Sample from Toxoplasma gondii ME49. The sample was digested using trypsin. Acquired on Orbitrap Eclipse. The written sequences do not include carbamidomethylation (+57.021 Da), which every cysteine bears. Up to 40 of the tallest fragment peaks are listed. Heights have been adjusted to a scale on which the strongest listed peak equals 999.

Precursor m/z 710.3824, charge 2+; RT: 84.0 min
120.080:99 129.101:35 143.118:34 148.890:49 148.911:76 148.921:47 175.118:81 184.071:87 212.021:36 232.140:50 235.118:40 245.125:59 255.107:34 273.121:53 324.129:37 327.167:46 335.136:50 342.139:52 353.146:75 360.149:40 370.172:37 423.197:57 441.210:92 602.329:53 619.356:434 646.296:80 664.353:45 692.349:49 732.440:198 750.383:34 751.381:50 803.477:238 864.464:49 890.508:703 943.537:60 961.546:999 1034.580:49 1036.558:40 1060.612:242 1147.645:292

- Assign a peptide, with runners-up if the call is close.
  GSGASVASALPSFLR (near certain, 99%)

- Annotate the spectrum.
  175.118 y(1) +R
619.356 y(5)
732.440 y(6) +L
803.477 y(7) +A
890.508 y(8) +S
961.546 y(9) +A
1060.612 y(10) +V
1147.645 y(11) +S
273.121 b(4)
360.149 b(5) +S
602.329 y(5)-NH3
943.537 y(9)-H2O
184.071 b(3)-H2O
255.107 b(4)-H2O
342.139 b(5)-H2O
441.210 b(6)-H2O
245.125 a(4)
120.080 immonium F

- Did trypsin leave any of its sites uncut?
  None present.

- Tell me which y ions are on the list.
  y1, y5, y6, y7, y8, y9, y10 and y11.